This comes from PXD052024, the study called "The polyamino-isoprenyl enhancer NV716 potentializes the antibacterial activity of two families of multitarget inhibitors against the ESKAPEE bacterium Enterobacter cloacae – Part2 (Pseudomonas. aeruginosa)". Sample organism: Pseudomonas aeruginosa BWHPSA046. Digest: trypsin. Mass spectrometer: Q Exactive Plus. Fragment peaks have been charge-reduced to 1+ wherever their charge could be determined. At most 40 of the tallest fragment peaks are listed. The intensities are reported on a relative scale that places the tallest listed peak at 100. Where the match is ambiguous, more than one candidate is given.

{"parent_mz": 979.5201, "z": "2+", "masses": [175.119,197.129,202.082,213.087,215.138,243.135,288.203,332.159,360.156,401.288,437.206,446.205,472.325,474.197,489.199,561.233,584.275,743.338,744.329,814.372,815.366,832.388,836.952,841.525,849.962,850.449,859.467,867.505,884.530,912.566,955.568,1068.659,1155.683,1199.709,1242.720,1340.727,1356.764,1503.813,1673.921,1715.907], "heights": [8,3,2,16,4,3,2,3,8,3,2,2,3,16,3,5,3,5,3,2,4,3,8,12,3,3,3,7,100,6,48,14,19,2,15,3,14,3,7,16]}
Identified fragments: y1 = 175.119 | y2 = 288.203 | y3 = 401.288 | y4 = 472.325 | y8 = 884.530 | y9 = 955.568 | y10 = 1068.659 | y11 = 1155.683 | y12 = 1242.720 | y13 = 1356.764 | y14 = 1503.813 | y16 = 1715.907 | b2 = 243.135 | y8-NH3 = 867.505 | b4-H2O = 437.206 | b5-H2O = 584.275 | a2 = 215.138 | int. NS = 202.082 | int. PD = 213.087 | int. PDF = 360.156 | int. PDFN = 474.197 | int. PDFNS = 561.233
ID: ELPDFNSSLAPSGK[Carbamyl]ALIR
Chance of being right: 90%
Formula: C86H140N24O28 | Source protein: Dihydrolipoyllysine-residue acetyltransferase component of pyruvate dehydrogenase complex (aceF, Q59638) | Taxon: Pseudomonas aeruginosa | Order taken from the database: E1-L2, P3-D4, P11-K14